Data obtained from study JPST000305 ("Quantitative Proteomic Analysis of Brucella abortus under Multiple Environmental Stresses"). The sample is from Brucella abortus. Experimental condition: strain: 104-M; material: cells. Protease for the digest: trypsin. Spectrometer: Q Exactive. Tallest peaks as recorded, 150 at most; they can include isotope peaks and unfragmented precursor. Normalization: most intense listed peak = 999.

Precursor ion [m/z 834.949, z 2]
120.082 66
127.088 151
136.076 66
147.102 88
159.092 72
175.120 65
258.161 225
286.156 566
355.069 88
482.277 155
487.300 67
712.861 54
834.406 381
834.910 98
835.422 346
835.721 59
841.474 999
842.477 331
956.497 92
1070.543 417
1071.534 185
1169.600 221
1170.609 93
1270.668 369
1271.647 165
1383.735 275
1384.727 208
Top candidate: VWLTVNDPAWLAQR - very strong, 99%
Molecular formula: C78H117N21O20; Monoisotopic mass: 1667.8784 Da; Bonds covered: 8 of 13; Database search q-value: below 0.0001; Precursor neutral mass: 1667.883 Da; Residues whose order the peaks leave open: V1-W2, P8-W10, L11-Q13
Explained peaks: y7 = 841.474; b2 = 286.156; y9 = 1070.543; y11 = 1270.668; y7 iso1 = 842.477; y12 = 1383.735; a2 = 258.161; y10 = 1169.600; y12 iso1 = 1384.727; b4-18 = 482.277; y10 iso1 = 1170.609; y8 = 956.497; imm W = 159.092; y4 = 487.300; y1 = 175.120